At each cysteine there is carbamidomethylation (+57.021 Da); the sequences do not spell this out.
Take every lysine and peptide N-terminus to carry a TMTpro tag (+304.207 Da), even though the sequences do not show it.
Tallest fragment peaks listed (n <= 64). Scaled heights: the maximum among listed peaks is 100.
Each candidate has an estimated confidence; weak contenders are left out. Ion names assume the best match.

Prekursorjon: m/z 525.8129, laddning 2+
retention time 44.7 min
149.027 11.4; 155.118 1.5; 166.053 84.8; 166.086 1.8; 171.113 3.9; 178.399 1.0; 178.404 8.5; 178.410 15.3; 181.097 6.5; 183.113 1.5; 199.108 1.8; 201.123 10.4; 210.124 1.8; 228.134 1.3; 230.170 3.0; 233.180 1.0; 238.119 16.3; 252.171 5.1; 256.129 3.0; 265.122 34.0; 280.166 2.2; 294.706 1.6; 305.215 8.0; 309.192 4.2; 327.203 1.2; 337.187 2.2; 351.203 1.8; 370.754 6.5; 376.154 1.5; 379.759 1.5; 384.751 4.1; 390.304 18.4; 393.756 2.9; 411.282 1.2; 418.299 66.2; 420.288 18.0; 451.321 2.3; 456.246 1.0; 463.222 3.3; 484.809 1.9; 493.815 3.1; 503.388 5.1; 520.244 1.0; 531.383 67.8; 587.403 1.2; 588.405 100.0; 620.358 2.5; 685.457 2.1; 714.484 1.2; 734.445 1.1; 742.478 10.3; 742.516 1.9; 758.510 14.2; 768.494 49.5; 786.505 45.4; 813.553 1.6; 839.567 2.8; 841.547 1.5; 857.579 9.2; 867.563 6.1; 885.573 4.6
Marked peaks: 166.053 -> y1 +M[Oxidation] | 265.122 -> y2 +V | 463.222 -> y4 +PT | 520.244 -> y5 +G | 418.299 -> b1 +L | 531.383 -> b2 +L | 588.405 -> b3 +G | 685.457 -> b4 +P | 786.505 -> b5 +T | 885.573 -> b6 +V | 201.123 -> y2-CH4SO | 456.246 -> y5-CH4SO | 768.494 -> b5-H2O | 867.563 -> b6-H2O | 390.304 -> a1 | 503.388 -> a2 | 758.510 -> a5 | 857.579 -> a6 | 493.815 -> parent-CH4SO++ | 171.113 -> internal-LG | 181.097 -> internal-PT-H2O | 199.108 -> internal-PT | 238.119 -> internal-GPT-H2O | 256.129 -> internal-GPT | 305.215 -> tag ion
Candidate peptides:
1. LLGPTVM[Oxidation]: 99%
Elemental formula: C41[13C]7H84N8[15N]2O13S
Share of listed intensity explained: 81%
Bonds covered: 6 of 6
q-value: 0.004
From protein: Protein KRI1 homolog (KRI1, Q8N9T8)
Location: 657-663
Species: Homo sapiens
Stretches of unproven order: none

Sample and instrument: In terms of species, the sample is from Homo sapiens. Enzymatic digestion was performed using trypsin. Acquisition: HCD on Orbitrap Fusion Lumos.